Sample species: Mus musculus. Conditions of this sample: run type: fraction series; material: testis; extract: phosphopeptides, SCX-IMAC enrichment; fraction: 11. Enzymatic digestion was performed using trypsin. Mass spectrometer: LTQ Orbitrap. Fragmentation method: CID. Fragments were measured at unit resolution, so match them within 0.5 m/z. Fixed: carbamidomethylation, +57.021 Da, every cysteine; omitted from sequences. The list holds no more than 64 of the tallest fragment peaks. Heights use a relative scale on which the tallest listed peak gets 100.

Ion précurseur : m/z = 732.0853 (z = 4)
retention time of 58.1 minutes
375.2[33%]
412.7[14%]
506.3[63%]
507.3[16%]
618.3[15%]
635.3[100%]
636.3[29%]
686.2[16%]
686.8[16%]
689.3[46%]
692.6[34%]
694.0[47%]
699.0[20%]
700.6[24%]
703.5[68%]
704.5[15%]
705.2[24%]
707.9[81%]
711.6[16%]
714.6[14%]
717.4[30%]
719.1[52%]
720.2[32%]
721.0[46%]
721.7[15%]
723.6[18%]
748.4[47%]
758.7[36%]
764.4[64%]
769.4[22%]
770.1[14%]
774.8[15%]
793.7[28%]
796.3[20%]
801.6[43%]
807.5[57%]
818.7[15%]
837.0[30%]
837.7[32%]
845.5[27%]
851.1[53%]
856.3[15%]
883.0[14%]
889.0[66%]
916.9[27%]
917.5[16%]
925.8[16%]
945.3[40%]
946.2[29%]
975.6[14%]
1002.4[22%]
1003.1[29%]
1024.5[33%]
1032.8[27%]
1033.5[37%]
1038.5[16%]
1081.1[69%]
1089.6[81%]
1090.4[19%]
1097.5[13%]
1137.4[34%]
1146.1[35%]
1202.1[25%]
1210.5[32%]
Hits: {"DKQS(ph)PSQANGCSDQRPIDILEMLSR": "80%", "DKQSPS(ph)QANGCSDQRPIDILEMLSR": "20%"}
Taxon: Mus musculus
Ions assigned for the leading candidate:
  375.2 y3
  412.7 b8-98^2+
  506.3 y4
  507.3 y4 M+1
  635.3 y5
  636.3 y5 M+1
  689.3 b18^3+
  692.6 y18^3+
  705.2 b6-18
  707.9 precursor-98^4+
  748.4 y6
  764.4 b20^3+ or y20^3+
  793.7 y13^2+
  807.5 b21^3+
  837.0 y14^2+
  916.9 y15^2+
  945.3 y16^2+
  975.6 b17^2+
  1002.4 y17^2+
  1032.8 b18^2+
  1089.6 y9
  1210.5 b21^2+